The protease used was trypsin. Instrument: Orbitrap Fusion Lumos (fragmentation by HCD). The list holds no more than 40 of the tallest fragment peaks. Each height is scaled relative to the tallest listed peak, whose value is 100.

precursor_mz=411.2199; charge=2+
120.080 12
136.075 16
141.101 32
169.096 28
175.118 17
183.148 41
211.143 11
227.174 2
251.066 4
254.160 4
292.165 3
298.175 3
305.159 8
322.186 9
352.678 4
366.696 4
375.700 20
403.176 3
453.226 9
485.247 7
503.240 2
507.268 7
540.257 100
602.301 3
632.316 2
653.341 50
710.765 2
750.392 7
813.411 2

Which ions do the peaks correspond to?
175.118 [y1 +R]; 322.186 [y2 +F]; 453.226 [y3 +M]; 540.257 [y4 +S]; 653.341 [y5 +I]; 750.392 [y6 +P]; 375.700 [y6^2]; 169.096 [b2 +AP]; 305.159 [y2-17]; 366.696 [y6-18^2]; 141.101 [a2]; 183.148 [internal PI-28]; 211.143 [internal PI]; 298.175 [internal PIS]; 120.080 [imm(F)]

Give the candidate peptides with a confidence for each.
APISMFR [99%]

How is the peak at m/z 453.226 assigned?
That peak, m/z 453.226, is y3: the last 3 residues (MFR), charge 1+.

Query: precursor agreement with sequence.
Calculated m/z: 411.2205; error: -1.6 ppm.